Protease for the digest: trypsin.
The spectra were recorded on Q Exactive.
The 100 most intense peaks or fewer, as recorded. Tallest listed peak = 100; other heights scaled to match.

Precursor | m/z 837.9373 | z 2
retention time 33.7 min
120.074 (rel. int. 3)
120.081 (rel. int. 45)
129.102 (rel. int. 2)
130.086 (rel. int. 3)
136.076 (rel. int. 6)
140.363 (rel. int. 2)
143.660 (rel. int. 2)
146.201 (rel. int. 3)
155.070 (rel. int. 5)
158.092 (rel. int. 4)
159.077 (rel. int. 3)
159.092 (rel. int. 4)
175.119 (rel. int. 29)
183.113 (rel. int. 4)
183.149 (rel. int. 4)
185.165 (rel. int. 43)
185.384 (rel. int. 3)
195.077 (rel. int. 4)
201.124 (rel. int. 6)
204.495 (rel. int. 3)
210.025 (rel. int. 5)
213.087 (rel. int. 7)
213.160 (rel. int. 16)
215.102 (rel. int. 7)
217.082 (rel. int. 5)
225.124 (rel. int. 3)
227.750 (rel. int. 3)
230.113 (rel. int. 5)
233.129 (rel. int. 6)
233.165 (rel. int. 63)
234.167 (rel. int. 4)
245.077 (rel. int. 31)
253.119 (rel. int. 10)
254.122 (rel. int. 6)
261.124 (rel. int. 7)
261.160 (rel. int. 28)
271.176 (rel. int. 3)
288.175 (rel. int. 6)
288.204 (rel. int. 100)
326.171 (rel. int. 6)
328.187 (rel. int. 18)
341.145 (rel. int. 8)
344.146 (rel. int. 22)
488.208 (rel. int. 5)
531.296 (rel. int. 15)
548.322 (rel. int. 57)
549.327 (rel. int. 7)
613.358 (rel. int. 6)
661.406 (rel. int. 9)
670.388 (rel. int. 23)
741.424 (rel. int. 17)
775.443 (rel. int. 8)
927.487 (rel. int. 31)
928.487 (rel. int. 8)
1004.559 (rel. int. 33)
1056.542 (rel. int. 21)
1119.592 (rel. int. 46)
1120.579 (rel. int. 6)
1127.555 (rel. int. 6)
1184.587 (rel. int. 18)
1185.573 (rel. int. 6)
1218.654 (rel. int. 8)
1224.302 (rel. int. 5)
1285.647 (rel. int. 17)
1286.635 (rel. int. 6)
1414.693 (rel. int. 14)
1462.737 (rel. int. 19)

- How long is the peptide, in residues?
  Number of residues: 14.

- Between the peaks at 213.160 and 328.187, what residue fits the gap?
  gap=115.027; residue=aspartate (D); residue mass=115.027

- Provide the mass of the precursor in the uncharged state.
  Result 1673.860 Da; calc: (m/z − 1.00728) × 2.

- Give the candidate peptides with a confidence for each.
  LVDEVDTQNLPYIR
Assignment confidence: 0.99
Alternative assignments: none close

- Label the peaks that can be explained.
  imm Y 136.076, y(1)-NH3+ 158.092, y(1)+ 175.119, a(2)+ 185.165, b(2)+ 213.160, VD internal 215.102, DT internal 217.082, TQ internal 230.113, PY-CO internal 233.129, DE internal 245.077, PY internal 261.124, y(2)-NH3+ 271.176, y(2)+ 288.204, b(3)+ 328.187, VDE internal 344.146, y(4)-NH3+ 531.296, y(4)+ 548.322, y(4)+ iso1 549.327, y(5)+ 661.406, y(6)+ 775.443, y(8)+ 1004.559, y(9)+ 1119.592, b(10)+ 1127.555, y(10)+ 1218.654, y(12)+ 1462.737
Likely interfering peptide: FLETGAEGEAGPLDLR/2 at m/z 837.92, with b(2)+ 261.160, y(6)+ 670.388, y(7)+ 741.424, y(9)+ 927.487, y(10)+ 1056.542, y(12)+ 1184.587, y(13)+ 1285.647, y(14)+ 1414.693